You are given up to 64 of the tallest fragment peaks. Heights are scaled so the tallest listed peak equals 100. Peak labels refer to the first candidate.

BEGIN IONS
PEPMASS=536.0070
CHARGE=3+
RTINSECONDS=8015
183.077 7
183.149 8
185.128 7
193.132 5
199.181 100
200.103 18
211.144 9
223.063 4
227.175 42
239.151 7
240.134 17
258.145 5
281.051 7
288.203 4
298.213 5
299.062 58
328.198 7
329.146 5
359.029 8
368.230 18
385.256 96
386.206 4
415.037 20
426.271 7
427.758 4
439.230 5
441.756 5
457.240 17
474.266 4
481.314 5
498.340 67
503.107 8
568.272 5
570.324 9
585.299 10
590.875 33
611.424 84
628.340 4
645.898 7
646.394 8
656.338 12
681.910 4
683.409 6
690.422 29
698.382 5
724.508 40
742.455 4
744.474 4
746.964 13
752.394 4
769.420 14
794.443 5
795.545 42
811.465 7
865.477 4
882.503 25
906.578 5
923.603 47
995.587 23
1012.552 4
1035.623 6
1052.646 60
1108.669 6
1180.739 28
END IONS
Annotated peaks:
288.203 → y2 +IR
385.256 → y3 +P
193.132 → y3++
498.340 → y4 +I
611.424 → y5 +I
724.508 → y6 +L
795.545 → y7 +A
923.603 → y8 +Q
1052.646 → y9 +E
1180.739 → y10 +K
590.875 → y10++
690.422 → y12++ +AQ
746.964 → y13++ +L
227.175 → b2 +LL
298.213 → b3 +A
426.271 → b4 +Q
683.409 → b6 +KE
811.465 → b7 +Q
882.503 → b8 +A
441.756 → b8++
995.587 → b9 +L
1108.669 → b10 +I
368.230 → y3-NH3
481.314 → y4-NH3
906.578 → y8-NH3
1035.623 → y9-NH3
645.898 → y11-H2O++
646.394 → y11-NH3++
681.910 → y12-NH3++
794.443 → b7-NH3
865.477 → b8-NH3
199.181 → a2
183.149 → int(IP-CO)
185.128 → int(LA)
200.103 → int(AQ)
211.144 → int(IP)
240.134 → int(KE-H2O)
258.145 → int(KE)
328.198 → int(AQK)
329.146 → int(EQA)
386.206 → int(QKE)
457.240 → int(AQKE)
Interpretation: LLAQKEQALIIPIR
Estimated probability: 0.99
Elemental formula: C74H132N20O19; Share of listed intensity explained: 82%; Cleavages seen: 12 of 13; Protein match: Outer membrane protein OmpH (ompH, Q8KFR8); Residues: 125-138; Observed mass: 1604.999 Da

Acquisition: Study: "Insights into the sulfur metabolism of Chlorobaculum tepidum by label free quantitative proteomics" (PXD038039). Sample species: Chlorobaculum tepidum TLS. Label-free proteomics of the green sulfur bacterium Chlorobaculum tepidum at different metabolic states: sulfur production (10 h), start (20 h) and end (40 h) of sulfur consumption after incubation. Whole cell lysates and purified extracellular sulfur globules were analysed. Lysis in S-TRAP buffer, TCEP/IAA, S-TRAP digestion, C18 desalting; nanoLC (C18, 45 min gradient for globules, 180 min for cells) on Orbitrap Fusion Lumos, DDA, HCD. Conditions of this sample: material: whole cell lysate; time: 40 hours post incubation. Digested with trypsin. Frag. method: HCD.